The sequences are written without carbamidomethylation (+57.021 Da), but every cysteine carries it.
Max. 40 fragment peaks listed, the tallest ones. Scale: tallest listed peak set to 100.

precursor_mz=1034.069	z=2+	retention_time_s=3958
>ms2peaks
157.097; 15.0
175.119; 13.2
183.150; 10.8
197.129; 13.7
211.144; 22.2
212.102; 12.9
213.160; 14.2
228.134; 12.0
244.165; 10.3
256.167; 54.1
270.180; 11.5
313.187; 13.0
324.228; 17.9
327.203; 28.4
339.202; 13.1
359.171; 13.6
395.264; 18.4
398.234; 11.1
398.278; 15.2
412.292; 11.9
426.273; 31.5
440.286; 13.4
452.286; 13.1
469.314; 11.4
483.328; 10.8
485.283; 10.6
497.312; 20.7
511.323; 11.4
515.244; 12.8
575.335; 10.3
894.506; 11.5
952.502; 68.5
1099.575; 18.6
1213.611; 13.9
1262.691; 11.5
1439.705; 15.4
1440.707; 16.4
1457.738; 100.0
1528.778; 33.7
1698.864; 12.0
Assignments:
- y4+, 515.244
- y8+, 952.502
- y9+, 1099.575
- y10+, 1213.611
- y12+, 1457.738
- y13+, 1528.778
- y15+, 1698.864
- b2+, 157.097
- b3+, 256.167
- b5+, 426.273
- y12-NH3+, 1440.707
- a5+, 398.278
- int. PL-CO, 183.150
- int. PL, 211.144
- int. VL, 213.160
- int. LN, 228.134
- int. VLG, 270.180
- int. GIAP, 339.202
- int. PFN, 359.171
Top candidate: GVVLGIAPFNFPLNLCAHK
Probability: 0.99
PTMs: only the fixed ones | Formula: C97H151N25O23S | Theoretical neutral mass: 2066.1135 Da | Explained intensity: 63% | Backbone bonds with an ion: 10 of 18 | Protein: Aldehyde dehydrogenase family protein (OGH68_26820, A0ABY6ICI6) | Residues: 145-163 | Species: Streptomyces peucetius | Neutral mass: 2066.123 Da | Residues whose order the peaks leave open: G1-V2, P8-F9, P12-L15, C16-K19

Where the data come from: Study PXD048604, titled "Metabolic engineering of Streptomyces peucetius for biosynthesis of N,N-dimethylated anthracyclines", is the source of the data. Species sampled: Streptomyces peucetius subsp. caesius. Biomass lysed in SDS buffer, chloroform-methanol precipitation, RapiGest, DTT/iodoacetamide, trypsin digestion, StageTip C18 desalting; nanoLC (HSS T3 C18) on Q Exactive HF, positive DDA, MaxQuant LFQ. Digestion: trypsin. Recorded with HCD fragmentation (instrument: Q Exactive HF).